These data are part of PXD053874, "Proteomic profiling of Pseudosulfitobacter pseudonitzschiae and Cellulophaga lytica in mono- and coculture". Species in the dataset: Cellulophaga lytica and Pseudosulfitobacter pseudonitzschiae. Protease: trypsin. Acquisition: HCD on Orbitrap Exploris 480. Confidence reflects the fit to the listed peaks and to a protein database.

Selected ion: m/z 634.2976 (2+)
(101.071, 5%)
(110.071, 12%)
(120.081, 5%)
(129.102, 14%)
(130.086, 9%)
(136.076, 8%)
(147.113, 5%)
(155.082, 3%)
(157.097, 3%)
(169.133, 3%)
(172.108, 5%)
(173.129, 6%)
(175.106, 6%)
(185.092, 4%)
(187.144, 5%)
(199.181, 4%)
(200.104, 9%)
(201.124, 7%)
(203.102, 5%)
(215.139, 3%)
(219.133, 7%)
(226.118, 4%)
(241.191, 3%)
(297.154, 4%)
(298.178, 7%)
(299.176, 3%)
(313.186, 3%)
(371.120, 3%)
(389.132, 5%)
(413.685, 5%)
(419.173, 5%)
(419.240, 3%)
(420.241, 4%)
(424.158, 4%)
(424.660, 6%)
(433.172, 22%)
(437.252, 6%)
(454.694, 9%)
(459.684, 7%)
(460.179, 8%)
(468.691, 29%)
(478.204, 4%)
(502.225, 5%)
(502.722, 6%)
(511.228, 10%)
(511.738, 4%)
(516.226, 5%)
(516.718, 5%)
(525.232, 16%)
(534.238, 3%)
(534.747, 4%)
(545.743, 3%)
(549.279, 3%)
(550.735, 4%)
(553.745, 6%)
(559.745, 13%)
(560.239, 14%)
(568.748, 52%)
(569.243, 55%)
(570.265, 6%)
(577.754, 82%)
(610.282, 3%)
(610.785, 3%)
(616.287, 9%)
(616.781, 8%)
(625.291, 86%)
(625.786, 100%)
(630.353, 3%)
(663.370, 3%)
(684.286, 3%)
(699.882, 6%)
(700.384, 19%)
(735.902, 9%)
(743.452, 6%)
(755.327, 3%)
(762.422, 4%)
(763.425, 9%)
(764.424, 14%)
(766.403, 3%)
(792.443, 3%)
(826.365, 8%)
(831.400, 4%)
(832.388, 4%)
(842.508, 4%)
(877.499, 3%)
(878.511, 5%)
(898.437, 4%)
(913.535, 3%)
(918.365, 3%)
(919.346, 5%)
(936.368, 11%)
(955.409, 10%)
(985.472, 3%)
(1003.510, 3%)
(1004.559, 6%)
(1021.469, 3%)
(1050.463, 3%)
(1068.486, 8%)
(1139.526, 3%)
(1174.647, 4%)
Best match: QAIEAAGGEAISL + a calcium ion in place of two protons (+37.947 Da) (site open)
Estimated confidence: likely
Lower-ranked matches: none in contention
Measured neutral mass: 1266.581 Da
Peak identities:
101.071 → a1
172.108 → a2
200.104 → b2
201.124 → y2-H2O
219.133 → y2
313.186 → b3
625.291 → p-H2O²⁺
625.786 → p-NH3²⁺
684.286 → y7
755.327 → y8
826.365 → y9
918.365 → b10-H2O
919.346 → b10-NH3
936.368 → b10
955.409 → y10
1050.463 → y11-H2O
1068.486 → y11
1139.526 → y12